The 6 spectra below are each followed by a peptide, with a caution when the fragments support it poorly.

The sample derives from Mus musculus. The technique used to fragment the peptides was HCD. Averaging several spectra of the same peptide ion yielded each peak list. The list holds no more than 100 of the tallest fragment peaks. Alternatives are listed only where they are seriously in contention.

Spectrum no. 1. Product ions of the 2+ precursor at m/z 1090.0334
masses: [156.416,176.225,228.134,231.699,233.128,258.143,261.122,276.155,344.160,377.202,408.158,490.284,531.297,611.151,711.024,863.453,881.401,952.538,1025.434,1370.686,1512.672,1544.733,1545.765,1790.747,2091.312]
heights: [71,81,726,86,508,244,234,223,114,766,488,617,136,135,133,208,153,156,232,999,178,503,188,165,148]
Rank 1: INLYMSSPC[+57.0215]HIEMILTEK, probable, 90%
PTMs: carbamidomethylation on C9; Intensity explained: 57%
Matched peaks:
276.16 → y2
377.20 → y3
490.28 → y4
863.45 → y7
1370.69 → y11
1544.73 → y13
228.13 → b2
258.14 → y2-H2O

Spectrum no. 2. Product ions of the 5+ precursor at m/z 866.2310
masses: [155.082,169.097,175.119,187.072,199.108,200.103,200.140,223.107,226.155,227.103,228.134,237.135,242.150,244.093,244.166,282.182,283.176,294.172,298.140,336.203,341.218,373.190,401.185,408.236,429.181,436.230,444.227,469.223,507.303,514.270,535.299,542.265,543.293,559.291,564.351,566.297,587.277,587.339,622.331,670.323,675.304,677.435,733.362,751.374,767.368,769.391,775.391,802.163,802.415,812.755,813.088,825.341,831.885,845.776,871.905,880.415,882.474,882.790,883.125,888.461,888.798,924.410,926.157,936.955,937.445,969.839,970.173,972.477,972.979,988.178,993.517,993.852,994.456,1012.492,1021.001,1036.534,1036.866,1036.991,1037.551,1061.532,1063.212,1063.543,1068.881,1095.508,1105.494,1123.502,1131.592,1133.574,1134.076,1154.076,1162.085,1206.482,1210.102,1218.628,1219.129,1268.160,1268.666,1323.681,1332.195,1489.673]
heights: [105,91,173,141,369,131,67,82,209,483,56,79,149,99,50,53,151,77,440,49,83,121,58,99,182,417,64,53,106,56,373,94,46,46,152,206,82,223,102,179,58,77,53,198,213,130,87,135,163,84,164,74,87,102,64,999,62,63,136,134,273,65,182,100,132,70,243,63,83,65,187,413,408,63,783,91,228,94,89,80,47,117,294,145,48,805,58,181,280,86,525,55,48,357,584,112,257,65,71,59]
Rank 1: AQVHVSEEGGEPEAMLQVLGPKPALPEGTEDTAKEDAANRR, secure, 99%
PTMs: none; Intensity explained: 85%
Matched peaks:
175.12 → y1
587.34 → y5
294.17 → y5++
1131.59 → y10
566.30 → y10++
767.37 → y14++
831.89 → y15++
587.28 → y16+++
936.96 → y17++
972.48 → y18++
1021.00 → y19++
1133.57 → y21++
1162.09 → y22++
1218.63 → y23++
812.76 → y23+++
1268.16 → y24++
845.78 → y24+++
1332.20 → y25++
888.46 → y25+++
926.16 → y26+++
969.84 → y27+++
993.52 → y28+++
1036.53 → y29+++
1068.88 → y30+++
200.10 → b2
436.23 → b4
535.30 → b5
622.33 → b6
751.37 → b7
880.42 → b8
937.45 → b9
469.22 → b9++
994.46 → b10
1123.50 → b11
675.30 → b13++
871.91 → y16-NH3++
1323.68 → y25-NH3++
733.36 → b7-H2O
1105.49 → b11-H2O
408.24 → a4
507.30 → a5
1095.51 → a11
155.08 → internal-GP
169.10 → internal-PA
187.07 → internal-EG
199.11 → internal-EP-CO
200.14 → internal-AK
226.16 → internal-PK
227.10 → internal-EP
228.13 → internal-QV
237.14 → internal-VH
242.15 → internal-LQ
244.09 → internal-EGG
282.18 → internal-PAL
283.18 → internal-GPK
298.14 → internal-PEA
336.20 → internal-VHV
341.22 → internal-LQV
373.19 → internal-MLQ
429.18 → internal-PEAM
444.23 → internal-AMLQ
542.27 → internal-PEAML
670.32 → internal-PEAMLQ
813.09 → y23+++ isotope
888.80 → y25+++ isotope
972.98 → y18++ isotope
993.85 → y28+++ isotope
1036.87 → y29+++ isotope
1134.08 → y21++ isotope
1219.13 → y23++ isotope
1268.67 → y24++ isotope

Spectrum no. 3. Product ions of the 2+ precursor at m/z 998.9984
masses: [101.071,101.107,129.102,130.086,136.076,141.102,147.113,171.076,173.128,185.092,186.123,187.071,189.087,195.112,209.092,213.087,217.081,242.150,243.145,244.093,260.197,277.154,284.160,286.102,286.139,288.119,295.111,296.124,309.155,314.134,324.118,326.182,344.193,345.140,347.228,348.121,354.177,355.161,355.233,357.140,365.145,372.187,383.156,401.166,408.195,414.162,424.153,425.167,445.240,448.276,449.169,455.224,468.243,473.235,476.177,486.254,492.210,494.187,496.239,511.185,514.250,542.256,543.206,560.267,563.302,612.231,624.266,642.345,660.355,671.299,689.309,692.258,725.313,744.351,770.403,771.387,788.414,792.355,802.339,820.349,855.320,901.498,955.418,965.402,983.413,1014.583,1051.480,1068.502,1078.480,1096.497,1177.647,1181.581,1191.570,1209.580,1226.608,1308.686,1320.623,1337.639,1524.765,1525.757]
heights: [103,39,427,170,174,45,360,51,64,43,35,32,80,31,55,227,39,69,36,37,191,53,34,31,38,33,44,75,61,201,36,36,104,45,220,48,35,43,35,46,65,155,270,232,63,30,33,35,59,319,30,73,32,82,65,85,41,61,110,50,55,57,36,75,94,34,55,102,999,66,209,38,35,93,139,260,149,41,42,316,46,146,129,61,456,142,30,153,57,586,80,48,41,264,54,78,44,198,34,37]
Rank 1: KGGETSEMYLIQPDTSIK, secure, 99%
PTMs: none; Intensity explained: 85%
Matched peaks:
147.11 → y1
260.20 → y2
347.23 → y3
448.28 → y4
563.30 → y5
660.36 → y6
788.41 → y7
901.50 → y8
1014.58 → y9
1177.65 → y10
1308.69 → y11
1524.77 → y13
186.12 → b2
243.15 → b3
372.19 → b4
473.24 → b5
560.27 → b6
689.31 → b7
820.35 → b8
983.41 → b9
492.21 → b9++
1096.50 → b10
1209.58 → b11
1337.64 → b12
129.10 → y1-H2O
130.09 → y1-NH3
642.35 → y6-H2O
770.40 → y7-H2O
771.39 → y7-NH3
354.18 → b4-H2O
355.16 → b4-NH3
455.22 → b5-H2O
542.26 → b6-H2O
671.30 → b7-H2O
802.34 → b8-H2O
965.40 → b9-H2O
1078.48 → b10-H2O
1191.57 → b11-H2O
1320.62 → b12-NH3
101.11 → a1
344.19 → a4
445.24 → a5
792.36 → a8
955.42 → a9
1068.50 → a10
1181.58 → a11
171.08 → internal-TS-H2O
185.09 → internal-PD-CO
187.07 → internal-GE
189.09 → internal-TS
213.09 → internal-PD
217.08 → internal-SE
242.15 → internal-IQ
244.09 → internal-GGE
277.15 → internal-YL
288.12 → internal-GET
295.11 → internal-MY
296.12 → internal-PDT-H2O
314.13 → internal-PDT
345.14 → internal-GGET
348.12 → internal-SEM
355.23 → internal-LIQ
401.17 → internal-PDTS
408.20 → internal-MYL
424.15 → internal-EMY
449.17 → internal-TSEM
511.19 → internal-SEMY
514.25 → internal-PDTSI
101.07 → imm. Q
136.08 → imm. Y
1525.76 → y13 isotope

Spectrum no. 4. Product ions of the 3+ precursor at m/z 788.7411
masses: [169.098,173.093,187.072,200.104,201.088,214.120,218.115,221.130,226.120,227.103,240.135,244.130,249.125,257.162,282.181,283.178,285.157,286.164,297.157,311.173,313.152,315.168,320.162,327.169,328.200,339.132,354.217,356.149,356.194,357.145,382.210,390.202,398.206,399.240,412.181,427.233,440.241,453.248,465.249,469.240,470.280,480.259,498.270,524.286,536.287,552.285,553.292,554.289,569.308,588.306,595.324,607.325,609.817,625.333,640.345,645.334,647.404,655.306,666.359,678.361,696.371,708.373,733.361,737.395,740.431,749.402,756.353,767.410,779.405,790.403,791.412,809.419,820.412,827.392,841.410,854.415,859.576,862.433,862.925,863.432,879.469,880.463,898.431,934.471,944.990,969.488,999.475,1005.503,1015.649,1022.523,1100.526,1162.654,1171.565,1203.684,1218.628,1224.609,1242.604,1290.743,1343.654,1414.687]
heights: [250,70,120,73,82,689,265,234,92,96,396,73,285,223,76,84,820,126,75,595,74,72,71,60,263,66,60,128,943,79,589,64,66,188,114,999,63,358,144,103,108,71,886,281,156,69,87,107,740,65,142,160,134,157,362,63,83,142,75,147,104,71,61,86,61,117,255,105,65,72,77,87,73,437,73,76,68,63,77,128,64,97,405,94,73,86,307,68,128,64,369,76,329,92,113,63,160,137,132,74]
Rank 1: AAAAAAAAAAEEAAMQRDLLPPAGR, probable, 90%
PTMs: none; Intensity explained: 36%
Matched peaks:
214.12 → b3
285.16 → b4
356.19 → b5
427.23 → b6
498.27 → b7
569.31 → b8
640.35 → b9
934.47 → b20++
480.26 → b7-H2O
257.16 → a4
328.20 → a5
399.24 → a6
470.28 → a7
226.12 → internal-PAG
286.16 → b4 isotope

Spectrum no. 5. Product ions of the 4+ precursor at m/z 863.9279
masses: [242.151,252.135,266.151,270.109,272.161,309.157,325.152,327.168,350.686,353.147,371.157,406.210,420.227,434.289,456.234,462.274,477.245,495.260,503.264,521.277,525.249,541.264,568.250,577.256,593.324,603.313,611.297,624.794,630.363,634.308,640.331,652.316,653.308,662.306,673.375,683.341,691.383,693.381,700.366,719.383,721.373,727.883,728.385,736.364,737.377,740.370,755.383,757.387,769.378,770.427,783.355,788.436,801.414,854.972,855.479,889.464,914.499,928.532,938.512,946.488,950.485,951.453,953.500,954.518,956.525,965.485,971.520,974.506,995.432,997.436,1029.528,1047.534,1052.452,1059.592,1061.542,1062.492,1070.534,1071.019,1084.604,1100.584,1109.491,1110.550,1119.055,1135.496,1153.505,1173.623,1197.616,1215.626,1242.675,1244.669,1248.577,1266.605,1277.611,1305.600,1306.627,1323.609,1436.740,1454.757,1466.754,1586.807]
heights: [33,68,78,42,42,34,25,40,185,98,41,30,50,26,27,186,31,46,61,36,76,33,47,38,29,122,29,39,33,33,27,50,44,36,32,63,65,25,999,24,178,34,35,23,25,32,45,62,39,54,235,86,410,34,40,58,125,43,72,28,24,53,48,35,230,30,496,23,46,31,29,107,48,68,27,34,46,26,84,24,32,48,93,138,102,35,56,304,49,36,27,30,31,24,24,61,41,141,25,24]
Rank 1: AMPPAPVPPGTPAPPGPATM[+15.9949]M[+15.9949]PDGTLGLTPPTTER, uncertain, 60% or AM[+15.9949]PPAPVPPGTPAPPGPATMM[+15.9949]PDGTLGLTPPTTER, outside chance, 15% or AM[+15.9949]PPAPVPPGTPAPPGPATM[+15.9949]MPDGTLGLTPPTTER, outside chance, 10%
Matched peaks (top candidate):
603.31 → y5
700.37 → y6
350.69 → y6++
801.41 → y7
914.50 → y8
971.52 → y9
1084.60 → y10
1242.68 → y12
1454.76 → y14
727.88 → y14++
683.34 → y6-NH3
1436.74 → y14-H2O
252.14 → internal-PPG
266.15 → internal-PPA
270.11 → internal-PDG
272.16 → internal-GTL
327.17 → internal-GTPA
371.16 → internal-PDGT
420.23 → internal-PAPPG
462.27 → internal-PPAPV
521.28 → internal-PPGTPA
541.26 → internal-PDGTLG
728.39 → y14++ isotope

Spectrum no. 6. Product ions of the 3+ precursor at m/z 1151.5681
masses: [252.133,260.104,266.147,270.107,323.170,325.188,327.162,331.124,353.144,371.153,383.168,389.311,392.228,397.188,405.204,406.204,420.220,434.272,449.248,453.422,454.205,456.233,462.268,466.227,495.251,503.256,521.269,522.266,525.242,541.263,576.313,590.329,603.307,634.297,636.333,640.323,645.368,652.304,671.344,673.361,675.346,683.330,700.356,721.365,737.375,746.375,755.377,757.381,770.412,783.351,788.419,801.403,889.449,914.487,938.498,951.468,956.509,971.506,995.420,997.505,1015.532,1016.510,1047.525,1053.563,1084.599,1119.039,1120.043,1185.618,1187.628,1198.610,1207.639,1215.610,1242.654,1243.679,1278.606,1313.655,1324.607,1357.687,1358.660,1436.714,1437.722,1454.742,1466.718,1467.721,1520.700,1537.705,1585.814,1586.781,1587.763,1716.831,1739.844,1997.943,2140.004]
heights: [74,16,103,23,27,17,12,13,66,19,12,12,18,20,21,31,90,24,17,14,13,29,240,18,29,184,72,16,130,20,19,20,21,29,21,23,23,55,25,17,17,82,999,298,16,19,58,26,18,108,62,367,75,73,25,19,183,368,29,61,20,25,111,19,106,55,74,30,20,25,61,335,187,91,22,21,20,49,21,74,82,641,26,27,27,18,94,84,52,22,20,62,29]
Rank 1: AMPPAPVPPGTPAPPGPATM[+15.9949]M[+15.9949]PDGTLGLTPPTTER, uncertain, 50% or AM[+15.9949]PPAP[+15.9949]VPPGTPAPPGPATMMPDGTLGLTPPTTER, outside chance, 10% or AM[+15.9949]PPAPVP[+15.9949]PGTPAPPGPATMMPDGTLGLTPPTTER, outside chance, 5%
Matched peaks (top candidate):
405.20 → y3
603.31 → y5
700.36 → y6
801.40 → y7
914.49 → y8
971.51 → y9
1084.60 → y10
1185.62 → y11
1242.65 → y12
1357.69 → y13
1454.74 → y14
397.19 → b4
1016.51 → b11
683.33 → y6-NH3
1436.71 → y14-H2O
1437.72 → y14-NH3
1585.81 → b18-H2O
252.13 → internal-PPG
266.15 → internal-PPA
270.11 → internal-PDG
323.17 → internal-APPG
327.16 → internal-GTPA
371.15 → internal-PDGT
420.22 → internal-PAPPG
462.27 → internal-PPAPV
521.27 → internal-PPGTPA
541.26 → internal-PDGTLG
522.27 → internal-PPGTPA isotope